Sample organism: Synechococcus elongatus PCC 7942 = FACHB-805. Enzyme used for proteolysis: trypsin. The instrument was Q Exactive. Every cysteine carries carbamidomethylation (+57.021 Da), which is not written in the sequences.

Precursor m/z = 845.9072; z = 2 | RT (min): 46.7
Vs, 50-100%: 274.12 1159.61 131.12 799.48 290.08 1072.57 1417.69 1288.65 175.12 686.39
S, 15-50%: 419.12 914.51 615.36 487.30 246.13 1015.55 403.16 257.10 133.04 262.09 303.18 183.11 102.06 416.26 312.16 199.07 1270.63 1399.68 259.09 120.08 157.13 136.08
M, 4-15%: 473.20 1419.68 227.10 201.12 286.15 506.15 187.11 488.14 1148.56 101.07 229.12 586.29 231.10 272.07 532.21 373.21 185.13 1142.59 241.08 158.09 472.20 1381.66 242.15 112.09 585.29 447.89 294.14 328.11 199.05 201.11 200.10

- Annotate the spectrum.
  175.12: y1 +R
303.18: y2 +Q
416.26: y3 +L
487.30: y4 +A
615.36: y5 +Q
686.39: y6 +A
799.48: y7 +L
914.51: y8 +D
1015.55: y9 +T
1072.57: y10 +G
1159.61: y11 +S
1288.65: y12 +E
1417.69: y13 +E
274.12: b2 +IC
403.16: b3 +E
532.21: b4 +E
158.09: y1-NH3
286.15: y2-NH3
1142.59: y11-NH3
1270.63: y12-H2O
1399.68: y13-H2O
246.13: a2
157.13: LA-CO internal
185.13: LA internal
200.10: AQ internal
201.12: DL-CO internal
229.12: DL internal
231.10: EE-CO internal
241.08: EE-H2O internal
242.15: LQ internal
259.09: EE internal
262.09: CE-CO internal
272.07: CE-H2O internal
290.08: CE internal
419.12: CEE internal
506.15: CEES internal
101.07: imm Q
102.06: imm E
112.09: imm R-NH3
133.04: imm C(cam)

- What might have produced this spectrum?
  ICEESGTDLAQALQR (0.99)